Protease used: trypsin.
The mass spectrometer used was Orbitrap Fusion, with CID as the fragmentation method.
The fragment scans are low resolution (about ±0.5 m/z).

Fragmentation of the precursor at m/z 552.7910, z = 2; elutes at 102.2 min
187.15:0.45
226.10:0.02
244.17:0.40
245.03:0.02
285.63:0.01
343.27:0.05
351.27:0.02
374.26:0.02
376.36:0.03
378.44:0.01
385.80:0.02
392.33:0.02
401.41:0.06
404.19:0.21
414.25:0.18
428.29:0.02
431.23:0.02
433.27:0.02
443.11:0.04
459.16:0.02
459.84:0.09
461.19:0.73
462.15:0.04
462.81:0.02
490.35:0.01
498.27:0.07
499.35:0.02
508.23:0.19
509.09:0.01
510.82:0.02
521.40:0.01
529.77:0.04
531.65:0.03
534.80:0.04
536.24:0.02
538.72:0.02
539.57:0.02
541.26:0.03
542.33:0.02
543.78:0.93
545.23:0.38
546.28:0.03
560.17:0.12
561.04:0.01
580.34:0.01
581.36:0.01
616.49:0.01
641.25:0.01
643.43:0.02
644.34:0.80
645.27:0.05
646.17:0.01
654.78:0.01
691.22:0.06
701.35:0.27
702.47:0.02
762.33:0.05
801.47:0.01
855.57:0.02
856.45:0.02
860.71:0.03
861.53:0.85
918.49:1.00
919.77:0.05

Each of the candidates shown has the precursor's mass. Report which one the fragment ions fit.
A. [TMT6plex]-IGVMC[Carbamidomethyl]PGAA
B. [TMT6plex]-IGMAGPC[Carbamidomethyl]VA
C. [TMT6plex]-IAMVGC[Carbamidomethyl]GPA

C
Matching b and y ions: 3 for A, 3 for B and 14 for C.

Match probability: 0.99
Peak labels: y2+ at 187.15, y3-H2O+ at 226.10, y3+ at 244.17, b1+ at 343.27, y4+ at 404.19, b2+ at 414.25, y5+ at 461.19, y5+ isotope at 462.15, parent-H2O++ at 543.78, b3+ at 545.23, b3+ isotope at 546.28, y6+ at 560.17, y6+ isotope at 561.04, b4+ at 644.34, b4+ isotope at 645.27, y7+ at 691.22, b5+ at 701.35, b5+ isotope at 702.47, y8+ at 762.33, b6+ at 861.53, b7+ at 918.49